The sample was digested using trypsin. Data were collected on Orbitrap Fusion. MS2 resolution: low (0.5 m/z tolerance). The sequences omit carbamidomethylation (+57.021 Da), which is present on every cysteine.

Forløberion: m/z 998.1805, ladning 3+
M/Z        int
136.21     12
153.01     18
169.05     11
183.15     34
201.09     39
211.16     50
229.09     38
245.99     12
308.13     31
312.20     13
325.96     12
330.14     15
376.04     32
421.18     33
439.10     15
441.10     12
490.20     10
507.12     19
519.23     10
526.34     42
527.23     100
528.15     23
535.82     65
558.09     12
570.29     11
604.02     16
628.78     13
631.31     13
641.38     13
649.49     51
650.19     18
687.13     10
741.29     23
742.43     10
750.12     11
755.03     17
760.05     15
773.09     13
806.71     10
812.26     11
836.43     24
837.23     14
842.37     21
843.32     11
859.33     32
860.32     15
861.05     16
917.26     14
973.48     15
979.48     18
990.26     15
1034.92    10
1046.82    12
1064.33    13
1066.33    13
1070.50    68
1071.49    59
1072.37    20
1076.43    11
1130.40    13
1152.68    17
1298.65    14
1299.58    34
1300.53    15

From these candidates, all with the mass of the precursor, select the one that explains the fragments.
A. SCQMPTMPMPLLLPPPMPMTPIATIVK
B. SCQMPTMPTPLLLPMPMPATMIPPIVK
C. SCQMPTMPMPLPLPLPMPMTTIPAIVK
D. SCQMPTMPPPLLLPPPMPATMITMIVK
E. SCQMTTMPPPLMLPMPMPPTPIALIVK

The answer is SCQMPTMPMPLPLPLPMPMTTIPAIVK, option C. Ion matches (b and y): 14 for A, 7 for B, 16 for C, 6 for D and 3 for E.

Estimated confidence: confident, 99%
Peak annotations:
mz,ion
229.09,y2-NH3+
245.99,y2+
376.04,b3+
507.12,b4+
527.23,y5+
528.15,y5+ 13C
535.82,y10++
604.02,b5+
687.13,b6-H2O+
741.29,y7+
742.43,y7+ 13C
755.03,y14++
842.37,y8+
843.32,y8+ 13C
973.48,y9+
1064.33,b9+
1070.50,y10+
1076.43,b19++
1298.65,y12+